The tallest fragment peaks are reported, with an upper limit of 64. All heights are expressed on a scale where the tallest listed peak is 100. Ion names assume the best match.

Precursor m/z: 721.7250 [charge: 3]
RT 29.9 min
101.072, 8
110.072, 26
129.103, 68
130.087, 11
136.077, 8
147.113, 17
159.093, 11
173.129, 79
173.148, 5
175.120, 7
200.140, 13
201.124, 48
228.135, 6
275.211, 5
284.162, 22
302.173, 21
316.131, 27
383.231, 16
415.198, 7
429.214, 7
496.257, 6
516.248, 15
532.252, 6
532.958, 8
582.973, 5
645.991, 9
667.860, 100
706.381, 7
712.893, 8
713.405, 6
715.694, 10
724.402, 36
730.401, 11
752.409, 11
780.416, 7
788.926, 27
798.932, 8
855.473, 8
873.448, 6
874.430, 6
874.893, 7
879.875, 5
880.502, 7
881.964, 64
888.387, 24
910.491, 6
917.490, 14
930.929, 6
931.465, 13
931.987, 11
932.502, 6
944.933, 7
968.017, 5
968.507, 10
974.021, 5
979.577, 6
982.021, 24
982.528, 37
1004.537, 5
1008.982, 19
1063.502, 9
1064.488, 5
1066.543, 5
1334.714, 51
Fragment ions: 175.120 [y1+ +R], 496.257 [y4+ +YAS], 752.409 [y6+ +QK], 880.502 [y7+ +K], 979.577 [y8+ +V], 1334.714 [y11+ +PEE], 667.860 [y11++], 724.402 [y12++ +I], 788.926 [y13++ +E], 881.964 [y14++ +W], 982.021 [y16++ +TV], 201.124 [b2+ +TV], 302.173 [b3+ +T], 706.381 [b12++], 780.416 [y13-NH3++], 873.448 [y14-NH3++], 284.162 [b3-H2O+], 383.231 [b4-H2O+], 173.129 [a2+], 316.131 [int. WE], 415.198 [int. VWE], 429.214 [int. WEI], 516.248 [int. TVWE], 101.072 [Imm-Q], 136.077 [Imm-Y], 159.093 [Imm-W], 982.528 [y16++ isotope]
Likeliest peptide: TVTVWEIPEEVKQKYASR
Probability correct: 99%
Chemical formula: C98H155N25O30
Precursor mass error: +7.4 ppm
Bond coverage: 11 of 17
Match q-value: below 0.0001
Organism: Acididesulfobacillus acetoxydans
Measured neutral mass: 2162.153 Da
Residues the ladder does not order: T1-V2, P8-E10, Q13-K14, Y15-S17

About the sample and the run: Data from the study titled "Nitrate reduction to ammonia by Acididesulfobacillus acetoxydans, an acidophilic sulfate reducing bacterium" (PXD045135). Derived from Acididesulfobacillus acetoxydans. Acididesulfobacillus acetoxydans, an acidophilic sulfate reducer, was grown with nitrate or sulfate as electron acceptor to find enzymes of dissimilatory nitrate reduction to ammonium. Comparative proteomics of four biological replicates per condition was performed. Sample conditions: strain: DSM 29876; material: cells; medium: anoxic basal medium with glycerol and yeast extract; time: mid-exponential phase; treatment: sulfate as electron acceptor (20 mM sulfate). Digestion enzyme: trypsin. Acquisition: HCD on Orbitrap Exploris 480.